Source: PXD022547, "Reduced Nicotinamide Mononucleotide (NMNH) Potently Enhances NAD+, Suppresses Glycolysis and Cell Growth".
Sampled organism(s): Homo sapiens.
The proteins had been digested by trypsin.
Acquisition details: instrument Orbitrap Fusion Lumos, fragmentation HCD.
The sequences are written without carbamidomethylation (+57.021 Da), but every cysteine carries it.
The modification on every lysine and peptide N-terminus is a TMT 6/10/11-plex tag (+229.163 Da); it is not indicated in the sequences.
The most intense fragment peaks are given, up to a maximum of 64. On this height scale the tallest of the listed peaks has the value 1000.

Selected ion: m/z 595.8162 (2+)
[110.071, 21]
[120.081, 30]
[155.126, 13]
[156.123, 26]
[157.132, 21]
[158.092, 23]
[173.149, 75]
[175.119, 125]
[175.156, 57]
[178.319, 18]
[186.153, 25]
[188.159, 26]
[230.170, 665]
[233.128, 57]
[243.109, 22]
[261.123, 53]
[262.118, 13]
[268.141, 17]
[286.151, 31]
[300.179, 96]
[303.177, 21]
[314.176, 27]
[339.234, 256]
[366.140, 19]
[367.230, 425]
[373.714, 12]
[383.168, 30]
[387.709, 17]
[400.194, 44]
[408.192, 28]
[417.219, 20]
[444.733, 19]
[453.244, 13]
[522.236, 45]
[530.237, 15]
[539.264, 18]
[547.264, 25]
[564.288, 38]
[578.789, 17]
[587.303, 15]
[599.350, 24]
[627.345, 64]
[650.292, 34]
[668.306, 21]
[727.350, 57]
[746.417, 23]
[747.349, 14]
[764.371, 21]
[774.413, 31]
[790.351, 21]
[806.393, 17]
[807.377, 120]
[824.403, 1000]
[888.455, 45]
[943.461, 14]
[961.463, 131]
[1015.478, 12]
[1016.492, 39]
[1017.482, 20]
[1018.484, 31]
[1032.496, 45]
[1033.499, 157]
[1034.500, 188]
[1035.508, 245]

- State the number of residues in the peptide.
  Number of residues: 7.

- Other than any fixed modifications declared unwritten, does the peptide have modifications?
  No, there is none to report.

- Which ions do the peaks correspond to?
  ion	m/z
y1 +R	175.119
y2 +Q	303.177
y3 +N	417.219
y4 +F	564.288
y5 +Y	727.350
y6 +P	824.403
b1 +H	367.230
b3 +PY	627.345
b4 +F	774.413
b4^2	387.709
b5 +N	888.455
b5^2	444.733
y1-17	158.092
y2-17	286.151
y3-17	400.194
y4-17	547.264
y6-17	807.377
a1	339.234
a3	599.350
a4	746.417
precursor-17^2	587.303
internal-PY-28	233.128
internal-NQ	243.109
internal-PY	261.123
internal-FN	262.118
internal-PYF	408.192
internal-PYFN	522.236
internal-PYFNQ	650.292
immonium H	110.071
immonium F	120.081
intact tag	230.170

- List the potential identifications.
  HPYFNQR
Probability: 0.99

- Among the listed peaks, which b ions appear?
  b1, b3, b4 and b5.

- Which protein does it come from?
  Aldo-keto reductase family 1 member C1 (AKR1C1, Q04828), residues 194 to 200; it is shared, with other genes numbering 1.

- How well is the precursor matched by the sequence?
  Error -1.4 ppm vs. calculated m/z 595.8170.